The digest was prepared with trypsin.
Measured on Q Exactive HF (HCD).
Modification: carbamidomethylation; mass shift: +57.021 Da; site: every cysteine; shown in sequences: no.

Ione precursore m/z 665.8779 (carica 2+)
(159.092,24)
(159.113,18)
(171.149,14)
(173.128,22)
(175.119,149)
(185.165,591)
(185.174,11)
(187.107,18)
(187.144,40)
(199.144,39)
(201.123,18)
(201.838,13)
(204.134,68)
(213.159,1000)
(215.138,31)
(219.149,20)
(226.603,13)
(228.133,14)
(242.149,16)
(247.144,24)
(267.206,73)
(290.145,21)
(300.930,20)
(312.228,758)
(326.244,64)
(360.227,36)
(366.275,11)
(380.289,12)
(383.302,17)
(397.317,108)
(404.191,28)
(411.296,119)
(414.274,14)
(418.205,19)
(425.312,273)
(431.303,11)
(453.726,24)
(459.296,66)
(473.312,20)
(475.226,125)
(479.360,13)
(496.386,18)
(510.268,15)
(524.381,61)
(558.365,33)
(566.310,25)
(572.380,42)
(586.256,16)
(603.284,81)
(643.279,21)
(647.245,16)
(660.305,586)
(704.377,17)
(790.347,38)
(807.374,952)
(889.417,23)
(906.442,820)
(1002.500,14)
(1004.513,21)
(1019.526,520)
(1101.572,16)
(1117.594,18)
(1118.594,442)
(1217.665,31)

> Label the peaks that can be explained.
[(171.149, "internal-VV-28"), (175.119, "y1"), (185.165, "a2"), (199.144, "internal-VV"), (213.159, "b2"), (219.149, "internal-VF-28"), (247.144, "internal-VF"), (290.145, "y2"), (312.228, "b3"), (360.227, "internal-IVF"), (397.317, "a4"), (404.191, "y7^2+"), (411.296, "internal-VVIV"), (418.205, "y3"), (425.312, "b4"), (453.726, "y8^2+"), (459.296, "internal-VIVF"), (475.226, "y4"), (496.386, "a5"), (510.268, "y9^2+"), (524.381, "b5"), (586.256, "y5-17"), (603.284, "y5"), (643.279, "y6-17"), (660.305, "y6"), (790.347, "y7-17"), (807.374, "y7"), (889.417, "y8-17"), (906.442, "y8"), (1002.500, "y9-17"), (1019.526, "y9"), (1101.572, "y10-17"), (1118.594, "y10"), (1217.665, "y11")]

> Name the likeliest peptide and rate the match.
* IVVIVFGQGQDR (99%)

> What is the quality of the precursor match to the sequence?
m/z (calc) = 665.8775; error = +0.6 ppm.

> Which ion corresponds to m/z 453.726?
Ion y8^2+ is the peak at m/z 453.726: the last 8 residues (VFGQGQDR), charge 2+.